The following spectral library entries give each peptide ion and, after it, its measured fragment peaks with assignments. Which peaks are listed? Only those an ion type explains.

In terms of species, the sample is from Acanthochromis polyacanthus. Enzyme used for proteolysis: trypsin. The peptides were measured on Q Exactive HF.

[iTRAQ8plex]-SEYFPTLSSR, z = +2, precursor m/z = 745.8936
peak 112.087 / 0.22 "immonium R-17"; peak 136.076 / 0.20 "immonium Y"; peak 158.092 / 0.26 "y1-17"
peak 175.119 / 1.00 "y1"; peak 245.125 / 0.15 "y2-17"; peak 262.152 / 0.17 "y2"
peak 305.210 / 0.47 "tag ion"; peak 349.182 / 0.19 "y3"; peak 392.243 / 0.44 "b1"
peak 503.275 / 0.15 "b2-18"; peak 521.286 / 0.53 "b2"; peak 643.344 / 0.21 "y6-17"
peak 656.356 / 0.20 "a3"; peak 660.366 / 0.80 "y6"; peak 684.347 / 0.42 "b3"
peak 807.438 / 0.31 "y7"; peak 970.499 / 0.50 "y8"; peak 1099.541 / 0.33 "y9"
Confidence in the match: 99%

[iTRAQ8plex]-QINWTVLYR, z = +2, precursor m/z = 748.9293
peak 112.087 / 0.04 "immonium R-17"; peak 136.076 / 0.36 "immonium Y"; peak 158.092 / 0.18 "y1-17"
peak 175.119 / 0.97 "y1"; peak 305.210 / 0.27 "tag ion"; peak 321.157 / 0.21 "y2-17"
peak 338.182 / 0.17 "y2"; peak 405.274 / 0.18 "a1"; peak 433.268 / 1.00 "b1"
peak 451.266 / 0.12 "y3"; peak 546.357 / 0.21 "b2"; peak 550.331 / 0.11 "y4"
peak 651.379 / 0.13 "y5"; peak 660.397 / 0.19 "b3"; peak 837.461 / 0.13 "y6"
peak 846.481 / 0.11 "b4"; peak 929.508 / 0.05 "b5-18"; peak 947.520 / 0.06 "b5"
peak 951.504 / 0.37 "y7"; peak 1046.596 / 0.05 "b6"; peak 1064.582 / 0.44 "y8"
Confidence in the match: 99%